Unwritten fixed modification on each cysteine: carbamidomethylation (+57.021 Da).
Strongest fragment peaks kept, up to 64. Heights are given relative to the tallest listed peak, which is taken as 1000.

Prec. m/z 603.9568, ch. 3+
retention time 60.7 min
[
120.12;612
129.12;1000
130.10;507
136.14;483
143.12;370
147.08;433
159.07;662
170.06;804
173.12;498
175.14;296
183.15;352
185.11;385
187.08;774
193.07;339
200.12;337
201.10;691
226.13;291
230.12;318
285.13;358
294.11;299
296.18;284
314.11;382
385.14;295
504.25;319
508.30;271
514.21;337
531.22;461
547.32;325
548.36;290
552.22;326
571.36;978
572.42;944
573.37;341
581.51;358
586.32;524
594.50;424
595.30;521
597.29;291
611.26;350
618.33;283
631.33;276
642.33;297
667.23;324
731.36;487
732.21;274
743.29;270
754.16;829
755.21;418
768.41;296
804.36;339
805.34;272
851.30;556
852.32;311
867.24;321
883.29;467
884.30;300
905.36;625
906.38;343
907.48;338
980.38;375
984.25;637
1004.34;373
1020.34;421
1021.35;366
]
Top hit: VTLAELAQTESDCSSAK
Match probability: 99%
Other candidates: nothing close
Intensity explained: 24% | Cleavages seen: 10 of 16 | Taxon: Exaiptasia diaphana | Measured neutral mass: 1808.849 Da | Order not fixed by the main ion series: V1-T2, L6-Q8, C13-A16
Interpreted peaks: {"147.08": "y1", "552.22": "y5", "667.23": "y6", "754.16": "y7", "883.29": "y8", "984.25": "y9", "201.10": "b2", "314.11": "b3", "385.14": "b4", "514.21": "b5", "200.12": "y2-H2O", "296.18": "b3-H2O", "173.12": "a2", "755.21": "y7 iso1", "884.30": "y8 iso1"}

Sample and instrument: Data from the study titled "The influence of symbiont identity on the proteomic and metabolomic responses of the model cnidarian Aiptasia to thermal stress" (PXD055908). The material is from Exaiptasia diaphana. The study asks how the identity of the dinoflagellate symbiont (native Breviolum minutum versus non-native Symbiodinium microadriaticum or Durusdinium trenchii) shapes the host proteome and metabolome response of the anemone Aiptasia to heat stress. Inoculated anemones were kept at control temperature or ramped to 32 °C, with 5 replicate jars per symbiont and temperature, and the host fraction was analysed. Experimental condition: material: host tissue fraction (symbionts removed). Proteolysis was carried out with trypsin. Fragment spectra were generated by HCD and measured on Orbitrap Fusion Lumos. Fragment m/z values are accurate only to about 0.5.